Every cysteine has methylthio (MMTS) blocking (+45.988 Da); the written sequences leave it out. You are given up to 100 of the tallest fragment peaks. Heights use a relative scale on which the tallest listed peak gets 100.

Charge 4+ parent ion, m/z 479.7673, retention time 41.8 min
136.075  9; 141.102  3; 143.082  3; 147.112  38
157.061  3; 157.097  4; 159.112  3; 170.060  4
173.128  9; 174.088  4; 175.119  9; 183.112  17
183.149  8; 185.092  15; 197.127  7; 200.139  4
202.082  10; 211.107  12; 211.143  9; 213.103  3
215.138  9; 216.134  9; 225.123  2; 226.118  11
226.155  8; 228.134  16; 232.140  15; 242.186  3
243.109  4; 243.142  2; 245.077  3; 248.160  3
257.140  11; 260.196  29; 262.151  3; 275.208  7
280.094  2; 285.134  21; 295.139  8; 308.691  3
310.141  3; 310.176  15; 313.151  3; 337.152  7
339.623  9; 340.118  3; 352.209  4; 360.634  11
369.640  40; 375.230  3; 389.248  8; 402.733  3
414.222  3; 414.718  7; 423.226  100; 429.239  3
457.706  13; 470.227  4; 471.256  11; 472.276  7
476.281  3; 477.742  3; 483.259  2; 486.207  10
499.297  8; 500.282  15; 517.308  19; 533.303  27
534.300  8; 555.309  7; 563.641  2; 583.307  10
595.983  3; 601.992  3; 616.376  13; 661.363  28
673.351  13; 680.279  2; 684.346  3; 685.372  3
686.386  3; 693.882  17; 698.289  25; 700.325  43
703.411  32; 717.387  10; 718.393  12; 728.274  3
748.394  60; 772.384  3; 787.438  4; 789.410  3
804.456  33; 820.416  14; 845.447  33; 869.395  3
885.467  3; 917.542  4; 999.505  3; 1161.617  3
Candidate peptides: {"LNSSKPKDELTSVQNKK": "99%"}
Modified residues: none; Molecular formula: C81H142N24O29; Error: +1.4 ppm; Share of listed intensity explained: 26%; Bonds covered: 11 of 16; Protein's organism: Saccharomyces cerevisiae
Fragment ions: y_1 147.112, y_2 275.208, y_3 389.248, y_4 517.308, y_5 616.376, y_5(2+) 308.691, y_6 703.411, y_6(2+) 352.209, y_7 804.456, y_7(2+) 402.733, y_8 917.542, y_10 1161.617, y_12(2+) 693.882, y_15(3+) 563.641, b_2 228.134, b_9 999.505, b_16(2+) 885.467, y_4-18 499.297, y_4-17 500.282, y_6-17 686.386, y_7-17 787.438, y_12-17(2+) 685.372, b_2-17 211.107, b_5-17(2+) 257.140, a_2 200.139, int PKDE 470.227, int PKDEL 583.307

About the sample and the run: This one is from Saccharomyces cerevisiae. Experimental condition: material: whole cell lysate, affinity pulldown eluate; medium: YPD; time: mid-exponential phase. Proteins were cut into peptides with trypsin. The experiment used Q Exactive as its mass spectrometer.